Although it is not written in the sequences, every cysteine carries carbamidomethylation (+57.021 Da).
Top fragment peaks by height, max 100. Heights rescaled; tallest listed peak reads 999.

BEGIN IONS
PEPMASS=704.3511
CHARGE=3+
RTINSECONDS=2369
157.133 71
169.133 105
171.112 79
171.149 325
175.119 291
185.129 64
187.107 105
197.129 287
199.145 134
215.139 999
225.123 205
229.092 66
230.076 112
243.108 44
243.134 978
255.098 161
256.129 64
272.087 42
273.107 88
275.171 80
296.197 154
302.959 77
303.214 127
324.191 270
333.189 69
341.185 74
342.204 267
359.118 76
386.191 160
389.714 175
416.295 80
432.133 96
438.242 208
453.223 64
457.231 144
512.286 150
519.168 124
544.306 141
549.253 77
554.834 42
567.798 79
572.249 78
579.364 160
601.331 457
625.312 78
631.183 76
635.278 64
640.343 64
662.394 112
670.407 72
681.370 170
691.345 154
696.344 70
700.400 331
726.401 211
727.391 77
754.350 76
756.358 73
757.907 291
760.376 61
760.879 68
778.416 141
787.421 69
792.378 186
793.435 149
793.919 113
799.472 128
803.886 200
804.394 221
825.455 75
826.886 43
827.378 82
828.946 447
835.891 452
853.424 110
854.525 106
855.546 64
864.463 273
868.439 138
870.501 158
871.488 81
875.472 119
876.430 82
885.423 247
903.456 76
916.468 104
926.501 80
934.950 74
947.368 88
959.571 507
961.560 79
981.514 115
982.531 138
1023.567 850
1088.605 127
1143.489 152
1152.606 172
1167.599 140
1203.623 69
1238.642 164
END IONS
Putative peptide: ELVVSSDNDEPTVM[Oxidation]YLRK [99%]
Theoretical neutral mass: 2110.0252 Da
Precursor mass error: +3.0 ppm
Bond coverage: 13 of 17
Order taken from the database: E1-L2, S6-D7, N8-D9, R17-K18
Peak labels: 215.139: a_2+, 225.123: b_2-H2O+, 243.134: b_2+, 303.214: y_2+, 324.191: b_3-H2O+, 342.204: b_3+, 359.118: internal-NDE, 416.295: y_3+, 432.133: internal-SDND, 512.286: y_8++, 567.798: y_9-H2O++, 579.364: y_4+, 625.312: y_10-H2O++, 691.345: y_11++, 726.401: y_5+, 760.376: y_13-CH4SO++, 760.879: y_13-CH4SO++ isotope, 792.378: y_13++, 803.886: y_14-CH4SO++, 804.394: y_14-CH4SO++ isotope, 825.455: y_6+, 826.886: y_14-H2O++, 827.378: b_8-NH3+, 835.891: y_14++, 853.424: y_15-CH4SO++, 876.430: y_15-H2O++, 885.423: y_15++, 926.501: y_7+, 934.950: y_16++, 959.571: y_8-CH4SO+, 1023.567: y_8+, 1088.605: y_9-CH4SO+, 1152.606: y_9+

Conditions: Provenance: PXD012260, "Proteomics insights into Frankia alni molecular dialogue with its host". The material is from Frankia alni ACN14a. The digest was prepared with trypsin. Data were collected on Q Exactive.